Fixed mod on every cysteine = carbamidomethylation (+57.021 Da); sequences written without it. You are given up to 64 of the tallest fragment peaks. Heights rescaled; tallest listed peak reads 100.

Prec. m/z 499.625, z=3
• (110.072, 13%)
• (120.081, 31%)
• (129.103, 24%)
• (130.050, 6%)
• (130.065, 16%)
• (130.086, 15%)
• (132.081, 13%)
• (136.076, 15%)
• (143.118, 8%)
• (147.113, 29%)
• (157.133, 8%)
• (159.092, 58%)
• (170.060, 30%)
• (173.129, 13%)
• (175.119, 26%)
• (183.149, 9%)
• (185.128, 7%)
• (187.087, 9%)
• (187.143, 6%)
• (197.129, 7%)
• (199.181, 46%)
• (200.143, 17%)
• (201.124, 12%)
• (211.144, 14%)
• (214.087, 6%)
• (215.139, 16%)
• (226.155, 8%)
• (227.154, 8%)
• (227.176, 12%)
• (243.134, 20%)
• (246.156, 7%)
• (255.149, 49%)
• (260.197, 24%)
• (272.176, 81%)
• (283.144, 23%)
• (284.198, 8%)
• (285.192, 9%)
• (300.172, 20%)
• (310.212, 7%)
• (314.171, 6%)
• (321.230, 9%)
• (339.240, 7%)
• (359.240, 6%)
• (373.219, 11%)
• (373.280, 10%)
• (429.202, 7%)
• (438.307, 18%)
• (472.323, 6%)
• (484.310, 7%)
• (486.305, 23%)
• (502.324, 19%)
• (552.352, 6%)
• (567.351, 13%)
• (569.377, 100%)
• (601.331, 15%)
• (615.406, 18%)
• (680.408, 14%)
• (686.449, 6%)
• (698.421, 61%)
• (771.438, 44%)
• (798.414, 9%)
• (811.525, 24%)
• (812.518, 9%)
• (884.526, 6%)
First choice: KPLVEEDALEILK
Confidence: very high
Lower-ranked matches: n/a
Modifications: none
Matched intensity: 19%
From protein: Condensin complex subunit capg-1 (capg-1, G5EFJ4)
Residues: 1102-1114
Observed mass: 1495.853 Da
Order not shown by the fragments: K1-P2, E6-D7
Fragment matches: 129.10 y1-18, 130.09 y1-17, 147.11 y1, 187.14 y3^2, 211.14 b4-17^2, 226.16 b2, 260.20 y2, 321.23 b3-18, 339.24 b3, 373.28 y3, 438.31 b4, 484.31 y4-18, 502.32 y4, 567.35 b5, 615.41 y5, 686.45 y6
Another precursor seems to contribute: LLGIDIPTR (2+, m/z 499.31): 175.12 y1, 227.18 b2, 284.20 b3, 373.22 y3, 486.31 y4, 601.33 y5, 771.44 y7, 884.53 y8

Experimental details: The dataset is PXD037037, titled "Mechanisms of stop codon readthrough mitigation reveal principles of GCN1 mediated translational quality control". The study's record names Caenorhabditis elegans and Homo sapiens. The protease here was trypsin. Tandem mass spectra were obtained on Q Exactive HF by means of HCD fragmentation.